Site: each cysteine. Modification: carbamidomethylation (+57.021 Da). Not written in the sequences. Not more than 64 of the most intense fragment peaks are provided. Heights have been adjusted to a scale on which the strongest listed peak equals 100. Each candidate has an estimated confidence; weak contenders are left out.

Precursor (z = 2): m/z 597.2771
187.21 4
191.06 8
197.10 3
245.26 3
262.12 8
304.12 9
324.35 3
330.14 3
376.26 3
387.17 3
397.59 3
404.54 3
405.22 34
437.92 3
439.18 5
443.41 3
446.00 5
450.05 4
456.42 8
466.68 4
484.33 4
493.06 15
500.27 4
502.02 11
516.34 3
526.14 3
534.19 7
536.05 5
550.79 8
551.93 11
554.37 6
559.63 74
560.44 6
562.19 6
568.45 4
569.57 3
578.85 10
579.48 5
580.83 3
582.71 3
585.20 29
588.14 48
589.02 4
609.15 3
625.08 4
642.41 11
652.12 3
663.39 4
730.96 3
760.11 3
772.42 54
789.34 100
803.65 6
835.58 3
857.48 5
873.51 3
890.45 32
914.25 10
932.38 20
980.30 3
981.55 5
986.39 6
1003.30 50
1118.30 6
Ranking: {"FNPPEGFTLDG": 0.99}
Calculated mass: 1192.5401 Da | Mass error: -0.3 ppm | Intensity explained: 51% | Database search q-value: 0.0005 | Taxon: Oryza sativa | Precursor neutral mass: 1192.540 Da | Stretches of unproven order: F1-N2, P3-E5, D10-G11
Annotated peaks:
mz,ion
191.06,y2 +DG
304.12,y3 +L
405.22,y4 +T
932.38,y9
262.12,b2 +FN
585.20,b5 +PPE
642.41,b6 +G
789.34,b7 +F
890.45,b8 +T
1003.30,b9 +L
387.17,y4-H2O
534.19,y5-H2O
439.18,b4-NH3
986.39,b9-NH3
588.14,parent-H2O(2+)

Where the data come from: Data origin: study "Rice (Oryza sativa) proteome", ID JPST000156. The sample originates from Oryza sativa. Conditions of this sample: material: undifferentiated cultured cells; extract: tryptic digest; fraction: SCX fraction 1. Digestion of the proteins employed trypsin. The mass spectrometer was LTQ Orbitrap. Fragment tolerance: 0.5 m/z.